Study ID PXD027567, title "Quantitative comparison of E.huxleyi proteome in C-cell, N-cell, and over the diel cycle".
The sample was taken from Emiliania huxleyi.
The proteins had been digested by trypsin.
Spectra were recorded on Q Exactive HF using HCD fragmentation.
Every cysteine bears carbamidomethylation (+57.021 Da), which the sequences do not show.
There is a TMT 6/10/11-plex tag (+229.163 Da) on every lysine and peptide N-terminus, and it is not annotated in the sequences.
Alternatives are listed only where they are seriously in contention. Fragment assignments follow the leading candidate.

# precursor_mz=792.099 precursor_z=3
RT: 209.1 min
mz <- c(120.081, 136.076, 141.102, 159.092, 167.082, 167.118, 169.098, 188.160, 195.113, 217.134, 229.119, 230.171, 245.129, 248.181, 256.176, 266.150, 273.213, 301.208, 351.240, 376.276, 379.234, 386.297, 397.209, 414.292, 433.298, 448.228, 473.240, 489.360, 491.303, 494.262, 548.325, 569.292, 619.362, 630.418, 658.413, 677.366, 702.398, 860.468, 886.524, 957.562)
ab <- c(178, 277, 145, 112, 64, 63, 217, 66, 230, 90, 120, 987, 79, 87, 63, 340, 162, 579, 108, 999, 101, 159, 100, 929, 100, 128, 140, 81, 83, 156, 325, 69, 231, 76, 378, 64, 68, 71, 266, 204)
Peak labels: 376.276 (y1+ +K), 491.303 (y2+ +D), 548.325 (y3+ +G), 619.362 (y4+ +A), 301.208 (b1+ +A), 414.292 (b2+ +I), 658.413 (b4+ +PF), 886.524 (b6+ +LD), 957.562 (b7+ +A), 266.150 (y3-NH3++), 702.398 (y5-CH4SO+), 860.468 (y7-CH4SO+), 273.213 (a1+), 386.297 (a2+), 630.418 (a4+), 141.102 (int(AP-CO)), 167.118 (int(PP-CO)), 169.098 (int(AP)), 195.113 (int(PP)), 217.134 (int(PF-CO)), 229.119 (int(LD)), 245.129 (int(PF)), 379.234 (int(PPAL)), 397.209 (int(LDAP)), 473.240 (int(PFLD)), 494.262 (int(PPALD)), 120.081 (immonium F), 230.171 (cleaved tag)
Candidate peptides:
  AIPFLDAPPALDGTM[+15.9949]AGDK - 99%
Mods: oxidation on M15 | Chemical formula: C101[13C]8H174N22[15N]2O32S | Theoretical neutral mass: 2373.2656 Da | Measured neutral mass: 2373.275 Da